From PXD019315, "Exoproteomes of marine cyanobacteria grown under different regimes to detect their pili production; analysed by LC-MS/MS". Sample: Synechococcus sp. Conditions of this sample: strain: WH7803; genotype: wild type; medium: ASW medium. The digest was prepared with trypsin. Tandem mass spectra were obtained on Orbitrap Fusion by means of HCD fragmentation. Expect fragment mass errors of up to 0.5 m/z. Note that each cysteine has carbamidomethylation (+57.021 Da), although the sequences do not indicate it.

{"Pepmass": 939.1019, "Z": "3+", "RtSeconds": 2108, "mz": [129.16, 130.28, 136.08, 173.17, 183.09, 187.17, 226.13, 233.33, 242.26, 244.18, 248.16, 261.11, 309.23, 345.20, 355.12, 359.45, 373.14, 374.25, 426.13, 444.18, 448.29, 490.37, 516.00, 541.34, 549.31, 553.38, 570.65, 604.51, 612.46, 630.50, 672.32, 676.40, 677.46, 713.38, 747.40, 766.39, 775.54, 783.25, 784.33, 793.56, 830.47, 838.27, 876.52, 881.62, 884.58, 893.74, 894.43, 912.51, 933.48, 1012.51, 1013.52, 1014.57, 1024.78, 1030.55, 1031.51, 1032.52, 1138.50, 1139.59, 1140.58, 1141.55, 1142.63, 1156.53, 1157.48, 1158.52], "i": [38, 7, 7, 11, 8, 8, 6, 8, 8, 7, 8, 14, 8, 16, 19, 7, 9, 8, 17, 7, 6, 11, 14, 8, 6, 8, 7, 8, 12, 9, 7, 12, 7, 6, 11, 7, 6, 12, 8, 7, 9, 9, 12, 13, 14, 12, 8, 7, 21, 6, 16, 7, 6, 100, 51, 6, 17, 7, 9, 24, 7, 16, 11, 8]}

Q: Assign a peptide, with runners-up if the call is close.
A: EAGDACFNKYPYLKQPGEAGENQTK, probability 0.99

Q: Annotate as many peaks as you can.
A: y2 +TK at 248.16, y4 +NQ at 490.37, y6 +GE at 676.40, y7 +A at 747.40, y8 +E at 876.52, y9 +G at 933.48, y10 +P at 1030.55, y15²⁺ at 830.47, b4 at 373.14, b5 +A at 444.18, b10 at 1156.53, b15²⁺ at 893.74, y1-H2O at 129.16, y10-H2O at 1012.51, y10-NH3 at 1013.52, y11-H2O at 1140.58, y11-NH3 at 1141.55, b2-H2O at 183.09, b4-H2O at 355.12, b5-H2O at 426.13, b10-H2O at 1138.50, a2 at 173.17, a4 at 345.20, y10²⁺ or y14-H2O³⁺ at 516.00, Y immonium at 136.08, y10-NH3 M+1 at 1014.57, y10 M+1 at 1031.51, y11-NH3 M+1 at 1142.63, b10 M+1 at 1157.48